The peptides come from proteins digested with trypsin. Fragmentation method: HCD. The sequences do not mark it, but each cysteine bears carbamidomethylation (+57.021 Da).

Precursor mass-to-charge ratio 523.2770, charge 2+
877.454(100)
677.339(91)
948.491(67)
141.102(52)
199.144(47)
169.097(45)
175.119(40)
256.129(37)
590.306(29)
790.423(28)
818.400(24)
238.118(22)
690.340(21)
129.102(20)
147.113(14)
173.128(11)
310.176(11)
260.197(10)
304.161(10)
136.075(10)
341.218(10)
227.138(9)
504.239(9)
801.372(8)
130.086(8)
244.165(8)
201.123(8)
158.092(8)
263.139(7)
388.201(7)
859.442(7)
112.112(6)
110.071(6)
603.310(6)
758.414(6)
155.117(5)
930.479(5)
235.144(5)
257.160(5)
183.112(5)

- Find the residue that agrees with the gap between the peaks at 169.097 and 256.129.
  The difference is 87.032, which corresponds to serine (S), residue mass 87.032.

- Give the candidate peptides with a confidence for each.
    PASLSGGAMVR [99%]

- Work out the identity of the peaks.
  y1 (175.119), y6 (590.306), y7 (677.339), y8 (790.423), y9 (877.454), y10 (948.491), b2 (169.097), b3 (256.129), y1-NH3 (158.092), y2-NH3 (257.160), y3-NH3 (388.201), y9-H2O (859.442), y10-H2O (930.479), b3-H2O (238.118), a2 (141.102), int SL-CO (173.128), int SL-H2O (183.112), int SL (201.123)

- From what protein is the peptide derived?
  Complement C1q tumor necrosis factor-related protein 5 (C1QTNF5, Q9BXJ0), residues 188 to 198.

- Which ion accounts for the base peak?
  The ion y9 accounts for m/z 877.454: the last 9 residues (SLSGGAMVR), charge 1+.

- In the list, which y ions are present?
  y1, y6, y7, y8, y9 and y10.

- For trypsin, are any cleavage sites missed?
  None were missed.